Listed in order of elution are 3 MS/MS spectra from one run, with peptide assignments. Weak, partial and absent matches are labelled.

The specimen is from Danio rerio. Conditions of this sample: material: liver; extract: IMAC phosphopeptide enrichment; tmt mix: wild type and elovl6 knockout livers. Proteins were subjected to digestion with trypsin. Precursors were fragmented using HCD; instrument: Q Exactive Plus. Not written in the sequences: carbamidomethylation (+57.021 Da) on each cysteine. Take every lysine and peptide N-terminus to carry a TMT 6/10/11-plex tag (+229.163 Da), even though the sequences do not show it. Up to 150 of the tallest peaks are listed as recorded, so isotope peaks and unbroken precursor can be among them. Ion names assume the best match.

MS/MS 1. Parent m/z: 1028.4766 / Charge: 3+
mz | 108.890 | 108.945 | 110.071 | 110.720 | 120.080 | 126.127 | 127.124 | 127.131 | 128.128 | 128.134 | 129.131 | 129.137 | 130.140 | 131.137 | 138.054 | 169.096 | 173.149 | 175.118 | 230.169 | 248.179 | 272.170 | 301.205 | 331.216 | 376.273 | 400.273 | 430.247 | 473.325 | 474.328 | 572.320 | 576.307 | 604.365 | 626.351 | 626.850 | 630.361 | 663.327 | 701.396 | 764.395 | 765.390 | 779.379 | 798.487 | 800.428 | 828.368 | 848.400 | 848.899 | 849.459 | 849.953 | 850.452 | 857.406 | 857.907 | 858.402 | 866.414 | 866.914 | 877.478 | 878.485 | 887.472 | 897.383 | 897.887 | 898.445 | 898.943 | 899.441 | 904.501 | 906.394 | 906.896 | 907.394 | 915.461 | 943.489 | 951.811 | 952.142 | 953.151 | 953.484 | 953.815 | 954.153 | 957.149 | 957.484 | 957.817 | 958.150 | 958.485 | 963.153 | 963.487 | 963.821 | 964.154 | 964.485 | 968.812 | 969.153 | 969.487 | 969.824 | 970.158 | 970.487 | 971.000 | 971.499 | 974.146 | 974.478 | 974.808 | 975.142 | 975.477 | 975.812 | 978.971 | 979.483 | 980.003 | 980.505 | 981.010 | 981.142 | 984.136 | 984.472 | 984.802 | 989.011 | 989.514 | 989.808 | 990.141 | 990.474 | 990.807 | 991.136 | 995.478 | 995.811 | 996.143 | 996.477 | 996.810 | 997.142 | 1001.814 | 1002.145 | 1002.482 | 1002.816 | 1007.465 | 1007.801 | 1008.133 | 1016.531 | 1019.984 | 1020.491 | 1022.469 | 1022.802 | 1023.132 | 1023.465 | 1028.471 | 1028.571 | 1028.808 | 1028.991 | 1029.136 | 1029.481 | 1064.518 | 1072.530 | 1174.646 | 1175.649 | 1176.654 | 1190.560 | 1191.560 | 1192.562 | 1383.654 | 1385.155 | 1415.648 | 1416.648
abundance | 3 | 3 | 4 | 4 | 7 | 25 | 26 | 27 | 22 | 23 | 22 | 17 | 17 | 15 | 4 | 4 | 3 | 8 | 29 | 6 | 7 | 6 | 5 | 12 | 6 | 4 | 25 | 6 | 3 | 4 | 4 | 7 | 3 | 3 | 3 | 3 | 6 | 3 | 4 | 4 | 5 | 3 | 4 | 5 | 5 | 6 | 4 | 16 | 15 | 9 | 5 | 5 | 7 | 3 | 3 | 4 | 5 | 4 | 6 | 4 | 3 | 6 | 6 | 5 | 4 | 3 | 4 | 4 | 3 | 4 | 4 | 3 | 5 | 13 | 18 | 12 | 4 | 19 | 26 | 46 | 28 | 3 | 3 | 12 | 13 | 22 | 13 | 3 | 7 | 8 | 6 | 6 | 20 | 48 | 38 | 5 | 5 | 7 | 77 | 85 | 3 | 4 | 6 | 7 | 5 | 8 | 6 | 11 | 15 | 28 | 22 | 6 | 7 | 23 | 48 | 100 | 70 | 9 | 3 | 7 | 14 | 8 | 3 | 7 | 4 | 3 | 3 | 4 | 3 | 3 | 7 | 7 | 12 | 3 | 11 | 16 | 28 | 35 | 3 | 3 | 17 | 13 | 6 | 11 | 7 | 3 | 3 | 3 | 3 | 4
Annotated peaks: 376.27 -> y1, 473.33 -> y2, 604.37 -> y3, 764.40 -> y4, 877.48 -> y5, 1174.65 -> y8, 898.45 -> y13++, 331.22 -> b1, 663.33 -> b4, 1064.52 -> b9, 828.37 -> b14++, 1190.56 -> b11-H3PO4, 779.38 -> b14-H3PO4++, 906.39 -> b16-H3PO4++, 995.81 -> parent-H3PO4+++, 1022.47 -> parent-H2O+++, 1028.47 -> parent+++, 230.17 -> whole tag, 126.13 -> reporter, 127.12 -> reporter, 127.13 -> reporter, 128.13 -> reporter, 128.13 -> reporter, 129.13 -> reporter, 129.14 -> reporter, 130.14 -> reporter, 131.14 -> reporter, 474.33 -> y2 M+1, 878.49 -> y5 M+1, 898.94 -> y13++ M+1, 899.44 -> y13++ M+2, 906.90 -> b16-H3PO4++ M+1, 907.39 -> b16-H3PO4++ M+2, 996.14 -> parent-H3PO4+++ M+1, 996.48 -> parent-H3PO4+++ M+2, 996.81 -> parent-H3PO4+++ M+3, 1022.80 -> parent-H2O+++ M+1, 1023.13 -> parent-H2O+++ M+2, 1023.47 -> parent-H2O+++ M+3, 1028.81 -> parent+++ M+1, 1029.14 -> parent+++ M+2, 1175.65 -> y8 M+1, 1176.65 -> y8 M+2, 1191.56 -> b11-H3PO4 M+1, 1192.56 -> b11-H3PO4 M+2
Best match: TNSMGSSGLGS(ph)PNRSS(ph)PSIICMPK (confidence 75%); alternatively TNSMGSSGLGS(ph)PNRS(ph)SPSIICMPK (confidence 10%); alternatively TNSMGS(ph)SGLGSPNRSS(ph)PSIICMPK (confidence 5%)
Same sequence; the site is what is uncertain.
Organism: Danio rerio

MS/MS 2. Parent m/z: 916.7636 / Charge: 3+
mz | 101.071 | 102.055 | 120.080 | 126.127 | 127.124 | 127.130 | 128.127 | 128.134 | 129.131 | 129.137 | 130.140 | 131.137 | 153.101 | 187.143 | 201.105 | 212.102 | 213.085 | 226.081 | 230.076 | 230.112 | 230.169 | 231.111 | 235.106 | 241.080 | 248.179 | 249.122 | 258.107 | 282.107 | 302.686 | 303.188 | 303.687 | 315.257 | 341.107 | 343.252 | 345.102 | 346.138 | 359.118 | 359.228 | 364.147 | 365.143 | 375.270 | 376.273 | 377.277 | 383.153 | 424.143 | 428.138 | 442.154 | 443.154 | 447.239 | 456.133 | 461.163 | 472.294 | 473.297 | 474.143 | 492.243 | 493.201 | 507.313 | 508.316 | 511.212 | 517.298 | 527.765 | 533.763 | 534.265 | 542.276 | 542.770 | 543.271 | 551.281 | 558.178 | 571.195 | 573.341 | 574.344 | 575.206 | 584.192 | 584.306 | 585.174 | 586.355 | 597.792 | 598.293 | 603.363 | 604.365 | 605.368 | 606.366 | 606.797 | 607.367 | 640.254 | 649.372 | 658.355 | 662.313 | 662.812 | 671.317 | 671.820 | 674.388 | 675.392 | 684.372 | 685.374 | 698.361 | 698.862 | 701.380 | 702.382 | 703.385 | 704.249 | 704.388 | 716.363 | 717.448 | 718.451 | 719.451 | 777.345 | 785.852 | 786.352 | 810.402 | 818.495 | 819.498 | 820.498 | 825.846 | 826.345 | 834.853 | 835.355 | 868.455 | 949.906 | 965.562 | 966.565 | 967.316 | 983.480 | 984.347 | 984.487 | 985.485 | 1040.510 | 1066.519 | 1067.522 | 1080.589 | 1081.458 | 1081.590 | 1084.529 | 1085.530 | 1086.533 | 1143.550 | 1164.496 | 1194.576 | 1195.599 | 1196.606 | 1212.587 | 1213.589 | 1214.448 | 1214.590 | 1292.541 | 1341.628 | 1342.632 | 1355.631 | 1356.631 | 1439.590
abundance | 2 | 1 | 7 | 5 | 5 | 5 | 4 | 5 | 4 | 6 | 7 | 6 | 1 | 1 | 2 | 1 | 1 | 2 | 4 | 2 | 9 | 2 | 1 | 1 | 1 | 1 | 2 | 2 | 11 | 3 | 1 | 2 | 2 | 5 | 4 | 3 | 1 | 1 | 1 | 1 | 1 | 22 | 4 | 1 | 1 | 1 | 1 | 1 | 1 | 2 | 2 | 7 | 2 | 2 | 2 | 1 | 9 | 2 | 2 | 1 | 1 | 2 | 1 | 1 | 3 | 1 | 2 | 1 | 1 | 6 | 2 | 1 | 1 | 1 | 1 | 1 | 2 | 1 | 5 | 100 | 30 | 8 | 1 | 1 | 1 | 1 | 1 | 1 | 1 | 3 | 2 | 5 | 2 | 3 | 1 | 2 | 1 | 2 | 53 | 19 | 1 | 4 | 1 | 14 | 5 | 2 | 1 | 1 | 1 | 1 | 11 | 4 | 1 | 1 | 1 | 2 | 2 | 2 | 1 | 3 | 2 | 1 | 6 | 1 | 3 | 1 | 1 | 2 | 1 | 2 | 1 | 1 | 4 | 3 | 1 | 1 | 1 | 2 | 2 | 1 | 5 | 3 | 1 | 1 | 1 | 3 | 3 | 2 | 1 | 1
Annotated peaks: 376.27 -> y1, 507.31 -> y2, 604.37 -> y3, 302.69 -> y3++, 717.45 -> y4, 359.23 -> y4++, 818.50 -> y5, 965.56 -> y6, 1080.59 -> y7, 343.25 -> b1, 472.29 -> b2, 573.34 -> b3, 702.38 -> b4, 1081.46 -> b7, 586.36 -> y3-H2O, 684.37 -> b4-H2O, 868.46 -> b6-H3PO4, 983.48 -> b7-H3PO4, 1084.53 -> b8-H3PO4, 1164.50 -> b8-H2O, 1212.59 -> b9-H3PO4, 1292.54 -> b9-H2O, 1341.63 -> b10-H3PO4, 315.26 -> a1, 674.39 -> a4, 212.10 -> internal-TQ-H2O, 230.08 -> internal-ND, 230.11 -> internal-TQ, 231.11 -> internal-FT-H2O, 249.12 -> internal-FT, 258.11 -> internal-QE, 341.11 -> internal-END-H2O, 345.10 -> internal-NDD, 346.14 -> internal-DFT-H2O, 359.12 -> internal-END, 364.15 -> internal-DFT, 474.14 -> internal-ENDD, 101.07 -> imm(Q), 102.06 -> imm(E), 120.08 -> imm(F), 230.17 -> whole tag, 126.13 -> reporter, 127.12 -> reporter, 127.13 -> reporter, 128.13 -> reporter, 128.13 -> reporter, 129.13 -> reporter, 129.14 -> reporter, 130.14 -> reporter, 131.14 -> reporter, 303.19 -> y3++ M+1, 303.69 -> y3++ M+2, 377.28 -> y1 M+1, 473.30 -> b2 M+1, 508.32 -> y2 M+1, 574.34 -> b3 M+1, 605.37 -> y3 M+1, 606.37 -> y3 M+2, 607.37 -> y3 M+3, 675.39 -> a4 M+1, 685.37 -> b4-H2O M+1, 703.39 -> b4 M+1, 704.39 -> b4 M+2, 718.45 -> y4 M+1, 719.45 -> y4 M+2, 819.50 -> y5 M+1, 820.50 -> y5 M+2, 966.57 -> y6 M+1, 984.49 -> b7-H3PO4 M+1, 985.49 -> b7-H3PO4 M+2, 1081.59 -> y7 M+1, 1085.53 -> b8-H3PO4 M+1, 1086.53 -> b8-H3PO4 M+2, 1213.59 -> b9-H3PO4 M+1, 1214.59 -> b9-H3PO4 M+2, 1342.63 -> b10-H3PO4 M+1
Best match: IETEPS(ph)DTQENDDFTLPMK (confidence 99%)
Theoretical neutral mass: 2747.2655 Da
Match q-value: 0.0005
Organism: Danio rerio

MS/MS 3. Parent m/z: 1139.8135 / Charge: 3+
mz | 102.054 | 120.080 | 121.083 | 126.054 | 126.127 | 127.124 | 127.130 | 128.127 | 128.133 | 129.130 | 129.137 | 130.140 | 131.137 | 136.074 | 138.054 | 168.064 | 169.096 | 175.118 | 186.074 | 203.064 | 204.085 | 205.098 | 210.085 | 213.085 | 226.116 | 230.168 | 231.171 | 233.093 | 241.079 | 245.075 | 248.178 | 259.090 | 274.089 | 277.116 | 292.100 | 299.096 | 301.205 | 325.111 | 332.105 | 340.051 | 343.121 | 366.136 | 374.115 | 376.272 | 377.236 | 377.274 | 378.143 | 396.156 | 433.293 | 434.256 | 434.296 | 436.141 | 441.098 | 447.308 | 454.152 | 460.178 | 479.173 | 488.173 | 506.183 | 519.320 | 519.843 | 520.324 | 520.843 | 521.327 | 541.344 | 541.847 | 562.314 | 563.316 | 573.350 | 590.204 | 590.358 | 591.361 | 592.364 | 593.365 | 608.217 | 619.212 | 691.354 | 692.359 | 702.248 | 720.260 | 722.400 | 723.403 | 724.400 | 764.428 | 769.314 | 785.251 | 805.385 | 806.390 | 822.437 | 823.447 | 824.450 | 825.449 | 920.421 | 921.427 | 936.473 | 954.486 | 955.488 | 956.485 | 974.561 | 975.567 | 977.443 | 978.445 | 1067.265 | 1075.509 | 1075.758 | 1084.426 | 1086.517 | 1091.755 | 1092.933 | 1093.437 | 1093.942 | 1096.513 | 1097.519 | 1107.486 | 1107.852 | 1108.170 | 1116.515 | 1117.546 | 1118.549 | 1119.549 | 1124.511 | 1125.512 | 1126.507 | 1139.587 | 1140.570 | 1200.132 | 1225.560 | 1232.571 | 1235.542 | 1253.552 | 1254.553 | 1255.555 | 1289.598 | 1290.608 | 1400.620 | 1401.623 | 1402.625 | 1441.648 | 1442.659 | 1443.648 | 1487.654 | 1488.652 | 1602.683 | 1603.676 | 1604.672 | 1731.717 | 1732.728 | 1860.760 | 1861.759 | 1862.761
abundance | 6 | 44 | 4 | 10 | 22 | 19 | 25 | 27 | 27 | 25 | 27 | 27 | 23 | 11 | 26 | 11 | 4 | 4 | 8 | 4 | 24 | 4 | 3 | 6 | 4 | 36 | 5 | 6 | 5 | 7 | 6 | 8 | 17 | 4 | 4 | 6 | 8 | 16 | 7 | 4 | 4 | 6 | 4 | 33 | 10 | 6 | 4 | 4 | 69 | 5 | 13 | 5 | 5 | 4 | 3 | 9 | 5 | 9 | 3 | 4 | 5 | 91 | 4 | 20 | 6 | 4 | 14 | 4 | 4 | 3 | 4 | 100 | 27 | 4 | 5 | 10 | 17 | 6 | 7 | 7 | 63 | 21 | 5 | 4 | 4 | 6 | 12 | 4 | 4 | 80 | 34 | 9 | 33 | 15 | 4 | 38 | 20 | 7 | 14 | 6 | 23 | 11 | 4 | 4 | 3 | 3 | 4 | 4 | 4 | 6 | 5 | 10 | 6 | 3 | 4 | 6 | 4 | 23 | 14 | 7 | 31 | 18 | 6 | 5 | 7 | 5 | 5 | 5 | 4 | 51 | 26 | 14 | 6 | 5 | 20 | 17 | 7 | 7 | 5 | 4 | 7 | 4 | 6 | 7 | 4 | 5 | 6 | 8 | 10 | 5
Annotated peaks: 376.27 -> y1, 433.29 -> y2, 520.32 -> y3, 591.36 -> y4, 722.40 -> y5, 823.45 -> y6, 954.49 -> y7, 1117.55 -> y8, 1232.57 -> y9, 1289.60 -> y10, 377.24 -> b1, 434.26 -> b2, 562.31 -> b3, 691.35 -> b4, 920.42 -> b6, 977.44 -> b7, 1124.51 -> b8, 1253.55 -> b9, 1400.62 -> b10, 1487.65 -> b11, 1602.68 -> b12, 1731.72 -> b13, 1860.76 -> b14, 573.35 -> y4-H2O, 936.47 -> y7-H2O, 1107.49 -> b8-NH3, 1235.54 -> b9-H2O, 1096.51 -> a8, 1225.56 -> a9, 203.06 -> internal-SD, 205.10 -> internal-MT-CO, 233.09 -> internal-MT, 241.08 -> internal-EE-H2O, 245.08 -> internal-DE, 259.09 -> internal-EE, 277.12 -> internal-FE, 332.11 -> internal-SDE, 340.05 -> internal-S(ph)GD, 374.12 -> internal-DEE, 378.14 -> internal-YMT-H2O, 396.16 -> internal-YMT, 441.10 -> internal-TS(ph)GD, 479.17 -> internal-EFSD, 102.05 -> imm(E), 120.08 -> imm(F), 136.07 -> imm(Y), 230.17 -> whole tag, 126.13 -> reporter, 127.12 -> reporter, 127.13 -> reporter, 128.13 -> reporter, 128.13 -> reporter, 129.13 -> reporter, 129.14 -> reporter, 130.14 -> reporter, 131.14 -> reporter, 121.08 -> imm(F) M+1, 231.17 -> whole tag M+1, 377.27 -> y1 M+1, 434.30 -> y2 M+1, 521.33 -> y3 M+1, 563.32 -> b3 M+1, 592.36 -> y4 M+1, 593.37 -> y4 M+2, 692.36 -> b4 M+1, 723.40 -> y5 M+1, 724.40 -> y5 M+2, 824.45 -> y6 M+1, 825.45 -> y6 M+2, 921.43 -> b6 M+1, 955.49 -> y7 M+1, 956.49 -> y7 M+2, 978.45 -> b7 M+1, 1097.52 -> a8 M+1, 1118.55 -> y8 M+1, 1119.55 -> y8 M+2, 1125.51 -> b8 M+1, 1126.51 -> b8 M+2, 1254.55 -> b9 M+1, 1255.56 -> b9 M+2, 1290.61 -> y10 M+1, 1401.62 -> b10 M+1, 1402.63 -> b10 M+2, 1488.65 -> b11 M+1, 1603.68 -> b12 M+1, 1604.67 -> b12 M+2, 1732.73 -> b13 M+1, 1861.76 -> b14 M+1, 1862.76 -> b14 M+2
Best match: FGQENDGFEFSDEETS(ph)GDYMTMASGK (confidence 65%); alternatively FGQENDGFEFSDEET(ph)SGDYMTMASGK (confidence 30%)
Same sequence; the site is what is uncertain.
Organism: Danio rerio